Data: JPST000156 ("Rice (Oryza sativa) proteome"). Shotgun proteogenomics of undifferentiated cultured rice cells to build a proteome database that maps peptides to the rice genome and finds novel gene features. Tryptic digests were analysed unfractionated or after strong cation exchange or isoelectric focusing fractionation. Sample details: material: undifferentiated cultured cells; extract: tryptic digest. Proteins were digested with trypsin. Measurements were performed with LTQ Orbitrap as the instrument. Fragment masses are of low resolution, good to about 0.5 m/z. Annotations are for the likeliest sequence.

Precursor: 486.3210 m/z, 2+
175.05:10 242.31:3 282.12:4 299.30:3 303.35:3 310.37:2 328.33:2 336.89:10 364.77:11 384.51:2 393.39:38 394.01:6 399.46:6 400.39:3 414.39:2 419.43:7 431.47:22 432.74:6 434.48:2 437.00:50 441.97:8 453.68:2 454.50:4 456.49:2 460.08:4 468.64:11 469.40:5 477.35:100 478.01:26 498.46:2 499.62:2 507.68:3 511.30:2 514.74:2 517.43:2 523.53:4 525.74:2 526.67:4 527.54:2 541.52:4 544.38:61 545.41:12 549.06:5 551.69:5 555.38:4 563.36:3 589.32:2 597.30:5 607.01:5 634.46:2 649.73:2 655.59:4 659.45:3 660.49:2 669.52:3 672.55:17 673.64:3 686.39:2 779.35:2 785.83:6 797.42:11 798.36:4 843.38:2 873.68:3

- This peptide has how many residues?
  Its length is 8 residues.

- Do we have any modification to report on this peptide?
  No, none.

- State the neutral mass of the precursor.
  From (m/z − 1.00728) × 2 we get 970.627 Da.

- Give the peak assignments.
  - y1, 175.05
- b3-H2O, 282.12
- y2, 303.35
- y5++, 336.89
- y6++, 393.39
- y3-NH3, 414.39
- y3, 431.47
- y7++, 437.00
- precursor-H2O++, 477.35
- b5-H2O, 523.53
- b5, 541.52
- y4, 544.38
- y4 isotope, 545.41
- b6, 669.52
- y5, 672.55
- y5 isotope, 673.64
- b7, 797.42
- b7 isotope, 798.36

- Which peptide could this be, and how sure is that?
    VSLKLQKR | 0.99

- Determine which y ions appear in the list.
  y1, y2, y3, y4, y5, y6 and y7.

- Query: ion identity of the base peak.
  Identity of m/z 477.35: precursor-H2O++ - the whole peptide after loss of water.

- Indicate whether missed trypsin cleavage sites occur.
  Total missed: 2 (after K4 and K7).